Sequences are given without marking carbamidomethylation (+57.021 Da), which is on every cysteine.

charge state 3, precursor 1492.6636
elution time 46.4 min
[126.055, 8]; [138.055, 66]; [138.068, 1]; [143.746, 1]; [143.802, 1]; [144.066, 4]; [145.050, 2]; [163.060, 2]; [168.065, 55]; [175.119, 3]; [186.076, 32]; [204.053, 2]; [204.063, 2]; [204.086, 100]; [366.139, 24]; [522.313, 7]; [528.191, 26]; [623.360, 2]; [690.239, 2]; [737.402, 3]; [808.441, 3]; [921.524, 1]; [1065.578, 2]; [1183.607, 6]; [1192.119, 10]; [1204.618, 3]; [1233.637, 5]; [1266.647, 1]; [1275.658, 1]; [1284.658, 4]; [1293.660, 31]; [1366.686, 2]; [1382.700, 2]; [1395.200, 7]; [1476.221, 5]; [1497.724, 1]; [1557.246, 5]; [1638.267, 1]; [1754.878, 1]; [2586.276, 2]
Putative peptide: LGLSFNSISAVDN(HexNAc4Hex7Fuc1)GSLANTPHLR
Match probability: 0.90
PTMs: an N-glycan of composition HexNAc4Hex7Fuc1 on N13
Formula: C183H299N35O93
Error: -1.2 ppm
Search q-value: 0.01
From protein: Decorin (DCN, P21793)
Protein positions: 251-273
Organism: Bos taurus
Order not shown by the fragments: L1-D12, G14-S15, P20-L22
Ion assignments: 175.119 = y1; 522.313 = y4; 623.360 = y5; 737.402 = y6; 808.441 = y7; 921.524 = y8; 1065.578 = y10; 1204.618 = b12; 138.055 = HexNAc fragment; 144.066 = HexNAc fragment; 168.065 = HexNAc-2H2O; 186.076 = HexNAc-H2O; 204.086 = HexNAc; 366.139 = HexHexNAc; 528.191 = Hex2HexNAc; 1192.119 = Y0 2+; 1293.660 = Y1 2+; 1366.686 = Y1+Fuc 2+; 1395.200 = Y2 2+; 1476.221 = Y3 2+; 1557.246 = Y4 2+; 1638.267 = Y5 2+

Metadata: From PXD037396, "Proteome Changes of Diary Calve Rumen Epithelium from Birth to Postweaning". Organism: Bos taurus. Conditions of this sample: strain: Holstein; material: rumen epithelium. The digest was prepared with trypsin. For these measurements the instrument was Q Exactive HF and fragmentation was done by HCD.